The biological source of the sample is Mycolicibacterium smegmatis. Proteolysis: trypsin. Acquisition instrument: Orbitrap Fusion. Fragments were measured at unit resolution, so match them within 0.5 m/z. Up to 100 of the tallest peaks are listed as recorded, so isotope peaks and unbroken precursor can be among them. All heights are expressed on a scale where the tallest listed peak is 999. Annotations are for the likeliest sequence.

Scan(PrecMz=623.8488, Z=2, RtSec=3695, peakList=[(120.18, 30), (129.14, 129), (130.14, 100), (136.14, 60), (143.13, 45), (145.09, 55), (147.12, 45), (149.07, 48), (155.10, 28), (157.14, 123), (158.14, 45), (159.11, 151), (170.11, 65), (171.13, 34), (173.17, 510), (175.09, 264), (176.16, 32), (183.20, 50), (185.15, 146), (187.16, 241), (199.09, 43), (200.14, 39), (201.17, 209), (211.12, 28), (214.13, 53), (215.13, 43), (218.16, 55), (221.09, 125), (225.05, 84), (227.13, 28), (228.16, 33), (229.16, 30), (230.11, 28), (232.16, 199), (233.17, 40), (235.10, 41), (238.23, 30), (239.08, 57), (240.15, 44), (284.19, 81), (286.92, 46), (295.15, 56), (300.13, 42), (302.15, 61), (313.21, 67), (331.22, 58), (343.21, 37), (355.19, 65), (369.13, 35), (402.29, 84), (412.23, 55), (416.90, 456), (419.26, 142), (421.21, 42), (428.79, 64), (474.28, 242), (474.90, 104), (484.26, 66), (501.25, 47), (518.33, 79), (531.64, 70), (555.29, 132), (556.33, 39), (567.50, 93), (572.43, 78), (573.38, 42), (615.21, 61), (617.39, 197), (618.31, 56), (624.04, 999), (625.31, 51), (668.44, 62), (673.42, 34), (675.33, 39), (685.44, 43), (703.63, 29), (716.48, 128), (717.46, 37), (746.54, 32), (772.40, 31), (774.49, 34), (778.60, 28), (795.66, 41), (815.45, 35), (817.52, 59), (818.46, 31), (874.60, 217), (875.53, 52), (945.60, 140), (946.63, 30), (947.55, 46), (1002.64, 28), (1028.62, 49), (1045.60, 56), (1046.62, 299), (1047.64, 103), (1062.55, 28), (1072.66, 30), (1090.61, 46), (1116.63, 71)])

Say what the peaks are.
175.09 is y1+, 331.22 is y2+, 501.25 is y4+, 572.43 is y5+, 286.92 is y5++, 685.44 is y6+, 343.21 is y6++, 416.90 is y7++, 947.55 is y8+, 474.28 is y8++, 1062.55 is y9+, 567.50 is y10++, 185.15 is b2+, 300.13 is b3+, 675.33 is b6+, 746.54 is b7+, 1072.66 is b10+, 313.21 is y2-H2O+, 484.26 is y4-NH3+, 555.29 is y5-NH3+, 668.44 is y6-NH3+, 815.45 is y7-NH3+, 157.14 is a2+ or y1-H2O+, 120.18 is imm. F, 556.33 is y5-NH3+ M+1

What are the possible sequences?
- IADDFLAGLRR [0.99]